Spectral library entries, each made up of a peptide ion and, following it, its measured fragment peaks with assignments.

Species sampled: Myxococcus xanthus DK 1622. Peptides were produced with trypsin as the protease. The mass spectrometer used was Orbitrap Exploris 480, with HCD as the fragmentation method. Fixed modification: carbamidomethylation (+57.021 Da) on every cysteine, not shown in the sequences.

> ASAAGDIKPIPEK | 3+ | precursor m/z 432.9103
251.149   8.4%
253.093   9.5%
260.197   12.3%
315.129   17.1% (AAGD internal)
329.183   9.1%
338.184   8.8%
339.240   9.7% (IKP internal)
349.195   10.3%
373.208   100.0% (y3)
375.693   18.1%
377.160   8.6%
395.169   19.6%
412.762   12.8% (y7 2+)
415.686   15.8%
423.917   10.6%
424.225   24.6%
425.213   9.8%
426.244   10.2%
428.204   11.9%
460.594   9.2%
460.928   20.8%
466.931   21.3%
467.259   12.2%
472.252   9.6%
477.242   18.0%
478.723   8.8%
492.220   19.4%
498.790   42.6% (y9 2+)
499.951   29.8%
514.241   10.0%
517.270   10.4%
518.284   10.9%
534.308   84.0% (y10 2+)
538.297   9.3%
559.321   9.9%
569.828   70.6% (y11 2+)
570.845   18.4%
571.342   22.9%
583.344   49.4% (y5)
590.324   12.4%
603.328   16.5%
604.341   17.0% (y12-H2O 2+)
613.344   54.5% (y12 2+)
614.362   23.7%
618.333   14.0%
626.846   11.6%
634.867   18.9%
635.371   43.7%
645.338   11.5%
653.336   12.2%
663.316   12.4%
690.326   36.4%
690.886   12.0%
691.347   17.6%
695.408   11.7%
696.382   12.8%
699.892   31.8%
711.439   23.6% (y6)
750.380   8.5%
752.331   13.4%
766.458   12.4%
824.531   13.7% (y7)
996.576   21.4% (y9)
1067.598   11.2% (y10)
Reliability: firm